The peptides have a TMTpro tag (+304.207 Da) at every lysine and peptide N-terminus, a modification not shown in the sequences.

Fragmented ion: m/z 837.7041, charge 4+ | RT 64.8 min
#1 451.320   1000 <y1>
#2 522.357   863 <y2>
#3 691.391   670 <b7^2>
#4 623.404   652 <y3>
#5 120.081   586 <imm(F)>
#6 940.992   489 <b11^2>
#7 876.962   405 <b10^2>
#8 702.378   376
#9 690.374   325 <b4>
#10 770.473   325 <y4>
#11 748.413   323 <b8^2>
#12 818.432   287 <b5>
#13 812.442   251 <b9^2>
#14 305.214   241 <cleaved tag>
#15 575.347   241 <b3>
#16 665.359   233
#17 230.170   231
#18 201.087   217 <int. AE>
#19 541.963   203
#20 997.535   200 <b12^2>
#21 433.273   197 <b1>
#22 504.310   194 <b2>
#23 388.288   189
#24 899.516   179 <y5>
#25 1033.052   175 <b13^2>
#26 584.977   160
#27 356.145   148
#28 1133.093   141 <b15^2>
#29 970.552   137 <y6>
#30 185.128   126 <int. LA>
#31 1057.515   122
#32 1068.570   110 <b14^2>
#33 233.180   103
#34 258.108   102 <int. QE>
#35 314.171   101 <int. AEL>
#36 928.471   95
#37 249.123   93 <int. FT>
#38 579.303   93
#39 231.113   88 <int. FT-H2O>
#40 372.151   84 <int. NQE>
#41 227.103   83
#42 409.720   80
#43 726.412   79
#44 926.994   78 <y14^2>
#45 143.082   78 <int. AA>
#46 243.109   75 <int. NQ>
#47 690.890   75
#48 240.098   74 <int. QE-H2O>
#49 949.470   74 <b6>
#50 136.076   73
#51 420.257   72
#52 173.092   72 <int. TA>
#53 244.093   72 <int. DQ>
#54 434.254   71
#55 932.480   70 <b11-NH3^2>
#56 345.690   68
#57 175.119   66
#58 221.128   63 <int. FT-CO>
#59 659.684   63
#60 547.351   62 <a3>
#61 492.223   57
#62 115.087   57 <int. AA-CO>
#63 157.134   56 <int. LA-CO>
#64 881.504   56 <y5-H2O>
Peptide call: QAADQMKNQEQLAAELAEFTAK (0.99)
Mods: only the fixed ones; Calculated mass: 3346.8013 Da; Taxon: Homo sapiens; Order not shown by the fragments: none

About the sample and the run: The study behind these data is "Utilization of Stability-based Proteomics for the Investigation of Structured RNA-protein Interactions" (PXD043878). The analysed material came from Homo sapiens. Sample conditions: strain: LNCaP; material: nuclear lysate. Proteolysis was carried out with trypsin. Spectra were acquired by HCD fragmentation; the instrument was Orbitrap Exploris 480.